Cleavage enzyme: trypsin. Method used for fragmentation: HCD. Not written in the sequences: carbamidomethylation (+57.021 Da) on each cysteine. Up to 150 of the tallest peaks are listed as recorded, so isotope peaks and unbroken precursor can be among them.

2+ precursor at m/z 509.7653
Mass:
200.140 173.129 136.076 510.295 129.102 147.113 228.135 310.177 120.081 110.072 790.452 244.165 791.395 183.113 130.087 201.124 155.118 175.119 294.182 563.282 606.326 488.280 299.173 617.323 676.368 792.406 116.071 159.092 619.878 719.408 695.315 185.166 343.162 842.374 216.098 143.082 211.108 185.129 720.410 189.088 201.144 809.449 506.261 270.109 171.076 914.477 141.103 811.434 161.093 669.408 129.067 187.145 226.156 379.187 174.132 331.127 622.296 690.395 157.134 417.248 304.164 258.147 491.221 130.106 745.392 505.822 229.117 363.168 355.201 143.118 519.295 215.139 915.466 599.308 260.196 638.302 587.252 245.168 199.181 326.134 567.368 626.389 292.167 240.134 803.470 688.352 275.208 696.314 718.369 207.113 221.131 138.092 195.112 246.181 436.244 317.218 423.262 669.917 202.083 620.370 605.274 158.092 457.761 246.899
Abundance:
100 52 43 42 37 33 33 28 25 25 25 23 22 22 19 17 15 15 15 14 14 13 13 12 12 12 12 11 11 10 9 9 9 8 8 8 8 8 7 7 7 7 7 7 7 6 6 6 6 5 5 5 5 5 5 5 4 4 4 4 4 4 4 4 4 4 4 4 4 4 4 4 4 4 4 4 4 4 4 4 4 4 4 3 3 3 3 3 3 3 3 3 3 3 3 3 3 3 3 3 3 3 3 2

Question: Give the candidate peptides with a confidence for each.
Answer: NLDLGPDFK, near certain, 99%

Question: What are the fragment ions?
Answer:
a2	200.140
y1-H2O	129.102
y1	147.113
b2	228.135
F immonium	120.081
y7	791.395
y1-NH3	130.087
y2	294.182
y5	563.282
y6	676.368
b3	343.162
b2-NH3	211.108
a2 isotope	201.144
y4	506.261
internal GPD	270.109
y1-H2O isotope	130.106
b3-NH3	326.134
Probable second peptide in the scan: NLALSFQPK (2+), giving y2 244.165, b3 299.173, y4 519.295, y5 606.326, y6 719.408, y7 790.452